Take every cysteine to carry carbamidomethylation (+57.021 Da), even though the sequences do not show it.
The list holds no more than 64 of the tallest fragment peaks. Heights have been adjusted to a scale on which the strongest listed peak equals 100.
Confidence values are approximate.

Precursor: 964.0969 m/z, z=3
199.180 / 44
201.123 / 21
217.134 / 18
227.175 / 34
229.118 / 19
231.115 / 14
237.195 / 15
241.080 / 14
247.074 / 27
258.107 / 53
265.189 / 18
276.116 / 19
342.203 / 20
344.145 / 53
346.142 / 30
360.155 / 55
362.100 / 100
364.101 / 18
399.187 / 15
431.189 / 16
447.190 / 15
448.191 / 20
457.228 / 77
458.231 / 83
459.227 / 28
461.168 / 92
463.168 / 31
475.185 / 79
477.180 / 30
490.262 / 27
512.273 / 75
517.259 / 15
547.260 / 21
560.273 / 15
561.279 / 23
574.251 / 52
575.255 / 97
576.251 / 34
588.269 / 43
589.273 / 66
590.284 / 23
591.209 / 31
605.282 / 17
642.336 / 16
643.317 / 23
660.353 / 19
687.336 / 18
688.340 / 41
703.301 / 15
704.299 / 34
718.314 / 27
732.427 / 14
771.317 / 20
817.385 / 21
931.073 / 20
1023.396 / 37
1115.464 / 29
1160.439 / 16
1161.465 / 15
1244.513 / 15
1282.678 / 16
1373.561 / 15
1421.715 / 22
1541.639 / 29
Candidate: VPFDAATLHTSTAM[+15.9949]AAQHGMDDDGTGQK selected as M+1
ID confidence: 55%
Measured neutral mass: 2889.269 Da (M+1 peak)
Identified fragments: 459.23 -> b4+ | 475.19 -> y9-NH3++ | 490.26 -> y5+ | 588.27 -> y6-NH3+ | 589.27 -> y6-NH3+ isotope | 605.28 -> y6+ | 703.30 -> y7-NH3+ | 704.30 -> y7-NH3+ isotope | 1023.40 -> y10+

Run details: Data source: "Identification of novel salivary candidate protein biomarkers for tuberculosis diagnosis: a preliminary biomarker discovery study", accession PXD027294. Sample source (organism): Homo sapiens. The peptides come from proteins digested with trypsin. How were the spectra acquired? On Q Exactive, using HCD.